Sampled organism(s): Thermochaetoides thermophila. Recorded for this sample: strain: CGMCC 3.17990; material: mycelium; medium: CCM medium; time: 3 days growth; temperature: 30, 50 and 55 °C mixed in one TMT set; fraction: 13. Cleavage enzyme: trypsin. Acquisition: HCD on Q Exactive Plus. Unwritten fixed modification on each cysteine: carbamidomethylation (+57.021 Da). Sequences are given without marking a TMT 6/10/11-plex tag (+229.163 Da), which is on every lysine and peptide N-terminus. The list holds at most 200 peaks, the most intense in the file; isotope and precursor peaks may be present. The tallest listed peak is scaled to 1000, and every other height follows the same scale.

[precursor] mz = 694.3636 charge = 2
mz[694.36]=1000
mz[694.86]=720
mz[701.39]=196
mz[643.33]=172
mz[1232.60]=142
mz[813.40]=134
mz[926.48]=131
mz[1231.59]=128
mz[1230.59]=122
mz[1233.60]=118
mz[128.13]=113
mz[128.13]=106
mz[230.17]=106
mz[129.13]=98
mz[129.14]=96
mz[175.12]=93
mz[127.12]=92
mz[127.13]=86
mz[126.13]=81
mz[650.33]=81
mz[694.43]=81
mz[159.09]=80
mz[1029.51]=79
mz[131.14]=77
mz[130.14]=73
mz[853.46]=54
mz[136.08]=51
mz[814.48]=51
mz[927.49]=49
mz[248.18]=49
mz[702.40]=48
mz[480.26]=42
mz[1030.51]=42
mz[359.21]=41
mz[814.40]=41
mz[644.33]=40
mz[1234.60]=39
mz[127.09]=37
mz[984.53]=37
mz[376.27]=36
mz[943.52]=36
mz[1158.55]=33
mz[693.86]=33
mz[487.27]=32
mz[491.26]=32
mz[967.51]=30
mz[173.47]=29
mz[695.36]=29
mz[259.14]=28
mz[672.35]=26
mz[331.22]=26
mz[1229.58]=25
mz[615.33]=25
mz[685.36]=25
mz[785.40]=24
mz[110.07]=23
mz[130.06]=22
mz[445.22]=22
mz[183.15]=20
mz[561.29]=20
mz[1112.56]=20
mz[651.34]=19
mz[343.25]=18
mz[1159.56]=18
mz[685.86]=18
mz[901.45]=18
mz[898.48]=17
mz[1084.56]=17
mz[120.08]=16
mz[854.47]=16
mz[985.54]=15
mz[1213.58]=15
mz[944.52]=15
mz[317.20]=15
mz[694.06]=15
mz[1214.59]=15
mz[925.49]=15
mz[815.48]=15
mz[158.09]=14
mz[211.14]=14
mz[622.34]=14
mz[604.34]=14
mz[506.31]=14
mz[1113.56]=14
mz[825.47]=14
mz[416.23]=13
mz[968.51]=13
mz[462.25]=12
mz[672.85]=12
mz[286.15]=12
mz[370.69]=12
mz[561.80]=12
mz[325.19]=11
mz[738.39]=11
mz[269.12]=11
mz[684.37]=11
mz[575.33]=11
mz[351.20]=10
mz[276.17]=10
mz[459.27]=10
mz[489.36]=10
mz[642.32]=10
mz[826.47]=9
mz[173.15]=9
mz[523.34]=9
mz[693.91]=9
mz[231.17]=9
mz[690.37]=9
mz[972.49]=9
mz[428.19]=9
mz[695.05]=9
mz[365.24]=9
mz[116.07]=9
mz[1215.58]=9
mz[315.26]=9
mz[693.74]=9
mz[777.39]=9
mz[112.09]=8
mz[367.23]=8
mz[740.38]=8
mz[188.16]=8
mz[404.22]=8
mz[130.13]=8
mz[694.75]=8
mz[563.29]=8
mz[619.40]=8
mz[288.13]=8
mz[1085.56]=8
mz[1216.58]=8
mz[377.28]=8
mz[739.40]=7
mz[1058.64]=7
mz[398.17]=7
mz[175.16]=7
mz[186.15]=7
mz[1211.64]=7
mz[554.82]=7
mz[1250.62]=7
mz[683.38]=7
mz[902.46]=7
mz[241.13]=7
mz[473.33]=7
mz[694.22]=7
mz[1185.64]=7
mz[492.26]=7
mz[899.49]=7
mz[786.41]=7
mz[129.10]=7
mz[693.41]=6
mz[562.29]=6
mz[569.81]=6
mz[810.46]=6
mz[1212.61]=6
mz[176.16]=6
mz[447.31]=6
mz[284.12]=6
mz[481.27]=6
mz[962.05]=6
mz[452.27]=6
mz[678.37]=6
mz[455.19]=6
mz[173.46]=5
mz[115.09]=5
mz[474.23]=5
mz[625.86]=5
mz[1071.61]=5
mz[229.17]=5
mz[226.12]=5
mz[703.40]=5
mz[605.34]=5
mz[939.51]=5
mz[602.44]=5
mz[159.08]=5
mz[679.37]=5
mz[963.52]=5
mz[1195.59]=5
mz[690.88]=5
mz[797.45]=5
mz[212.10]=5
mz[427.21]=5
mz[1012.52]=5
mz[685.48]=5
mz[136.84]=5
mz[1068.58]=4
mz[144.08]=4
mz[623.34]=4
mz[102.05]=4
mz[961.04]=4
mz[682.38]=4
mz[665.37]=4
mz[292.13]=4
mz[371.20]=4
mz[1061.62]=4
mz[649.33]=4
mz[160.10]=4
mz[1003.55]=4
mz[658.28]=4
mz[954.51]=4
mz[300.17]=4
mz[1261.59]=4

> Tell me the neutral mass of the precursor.
From (m/z − 1.00728) × 2 we get 1386.713 Da.

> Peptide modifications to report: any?
No, none.

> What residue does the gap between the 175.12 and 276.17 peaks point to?
It works out to 101.05, which fits threonine (T) (residue mass 101.05).

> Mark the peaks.
175.12 = y1 | 276.17 = y2 | 462.25 = y3 | 575.33 = y4 | 738.39 = y5 | 901.45 = y6 | 972.49 = y7 | 1029.51 = y8 | 359.21 = b1 | 416.23 = b2 | 487.27 = b3 | 650.33 = b4 | 813.40 = b5 | 926.48 = b6 | 1112.56 = b7 | 158.09 = y1-NH3 | 259.14 = y2-NH3 | 445.22 = y3-NH3 | 1195.59 = b8-H2O | 331.22 = a1 | 459.27 = a3 | 622.34 = a4 | 785.40 = a5 | 898.48 = a6 | 1084.56 = a7 | 685.36 = parent-H2O++ | 694.36 = parent++ | 292.13 = GAY internal | 398.17 = AYY internal | 455.19 = GAYY internal | 102.05 = immonium E | 112.09 = immonium R-NH3 | 136.08 = immonium Y | 159.09 = immonium W | 230.17 = whole tag | 126.13 = reporter | 127.12 = reporter | 127.13 = reporter | 128.13 = reporter | 128.13 = reporter | 129.13 = reporter | 129.14 = reporter | 130.13 = reporter | 130.14 = reporter | 131.14 = reporter | 160.10 = immonium W 13C | 231.17 = whole tag 13C | 623.34 = a4 13C | 651.34 = b4 13C | 685.86 = parent-H2O++ 13C | 694.86 = parent++ 13C | 695.36 = parent++ 13C2 | 739.40 = y5 13C | 786.41 = a5 13C | 814.40 = b5 13C | 899.49 = a6 13C | 927.49 = b6 13C | 1030.51 = y8 13C | 1085.56 = a7 13C | 1113.56 = b7 13C

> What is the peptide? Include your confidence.
#1 EGAYYLWTR - 99%

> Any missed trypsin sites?
No.

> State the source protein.
Spermatogenesis-associated protein 20-like TRX domain-containing protein (CTHT_0010970, G0S0R5, Chaetomium thermophilum), residues 418 to 426.